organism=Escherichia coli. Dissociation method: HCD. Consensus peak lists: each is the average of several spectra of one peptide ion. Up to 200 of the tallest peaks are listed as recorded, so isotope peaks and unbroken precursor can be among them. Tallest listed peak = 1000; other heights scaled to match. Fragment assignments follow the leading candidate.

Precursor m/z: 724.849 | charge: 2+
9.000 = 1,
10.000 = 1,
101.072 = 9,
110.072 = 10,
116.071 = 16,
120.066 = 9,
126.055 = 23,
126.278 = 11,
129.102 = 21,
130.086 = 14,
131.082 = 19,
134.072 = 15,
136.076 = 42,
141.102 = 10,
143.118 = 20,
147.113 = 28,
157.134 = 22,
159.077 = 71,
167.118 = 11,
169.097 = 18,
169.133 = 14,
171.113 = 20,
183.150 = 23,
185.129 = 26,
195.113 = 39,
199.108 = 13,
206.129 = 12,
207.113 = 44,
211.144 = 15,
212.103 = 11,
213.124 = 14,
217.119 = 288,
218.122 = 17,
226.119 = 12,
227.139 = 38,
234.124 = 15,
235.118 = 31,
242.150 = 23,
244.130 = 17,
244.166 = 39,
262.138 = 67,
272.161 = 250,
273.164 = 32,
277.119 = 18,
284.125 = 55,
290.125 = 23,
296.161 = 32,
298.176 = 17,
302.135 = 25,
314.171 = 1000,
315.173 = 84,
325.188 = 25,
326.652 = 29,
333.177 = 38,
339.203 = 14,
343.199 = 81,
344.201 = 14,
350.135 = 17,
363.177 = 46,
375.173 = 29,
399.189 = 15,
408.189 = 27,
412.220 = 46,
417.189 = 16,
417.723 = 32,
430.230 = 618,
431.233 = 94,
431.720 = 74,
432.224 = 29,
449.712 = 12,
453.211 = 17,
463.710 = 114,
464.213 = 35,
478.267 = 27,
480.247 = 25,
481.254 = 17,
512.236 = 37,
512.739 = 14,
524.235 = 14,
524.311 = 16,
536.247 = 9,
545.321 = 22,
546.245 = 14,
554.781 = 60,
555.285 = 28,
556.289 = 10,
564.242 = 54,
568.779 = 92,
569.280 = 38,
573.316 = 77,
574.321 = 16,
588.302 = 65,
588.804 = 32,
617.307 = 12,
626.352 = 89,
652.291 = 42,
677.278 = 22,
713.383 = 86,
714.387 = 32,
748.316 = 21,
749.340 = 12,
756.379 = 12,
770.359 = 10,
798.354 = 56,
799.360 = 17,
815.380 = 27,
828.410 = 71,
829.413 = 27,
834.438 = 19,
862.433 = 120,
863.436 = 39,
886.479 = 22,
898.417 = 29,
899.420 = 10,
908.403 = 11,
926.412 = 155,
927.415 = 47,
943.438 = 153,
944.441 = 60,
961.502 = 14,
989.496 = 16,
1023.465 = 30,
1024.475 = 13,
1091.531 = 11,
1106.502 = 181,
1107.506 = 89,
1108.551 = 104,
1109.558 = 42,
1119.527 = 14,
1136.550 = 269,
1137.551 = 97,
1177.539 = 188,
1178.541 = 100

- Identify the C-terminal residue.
  Lysine, i.e. K.

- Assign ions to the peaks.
  147.113 y1 +K, 262.138 y2 +D, 333.177 y3 +A, 430.230 y4 +P, 626.352 y6 +PV, 713.383 y7 +S, 828.410 y8 +D, 943.438 y9 +D, 1106.502 y10 +Y, 1177.539 y11 +A, 159.077 b2 +TG, 272.161 b3 +I, 343.199 b4 +A, 129.102 y1-H2O, 130.086 y1-NH3, 244.130 y2-H2O, 412.220 y4-H2O, 926.412 y9-NH3, 463.710 y9-NH3^2, 325.188 b4-H2O, 131.082 a2, 244.166 a3, 242.150 internal GIA, 284.125 internal PAD, 350.135 internal AYD, 399.189 internal DSPV, 480.247 internal PVPAD, 136.076 immonium Y, 273.164 b3 isotope, 344.201 b4 isotope, 431.233 y4 isotope, 464.213 y9-NH3^2 isotope, 714.387 y7 isotope, 829.413 y8 isotope, 927.415 y9-NH3 isotope, 944.441 y9 isotope, 1107.506 y10 isotope, 1178.541 y11 isotope

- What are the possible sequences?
  TGIAYDDSPVPADK
Conf.: 99%

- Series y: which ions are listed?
  y1, y2, y3, y4, y6, y7, y8, y9, y10 and y11.

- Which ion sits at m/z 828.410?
  The ion observed at m/z 828.410 is y8. It represents the last 8 residues (DSPVPADK), charge 1+.

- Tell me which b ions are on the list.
  b2, b3 and b4.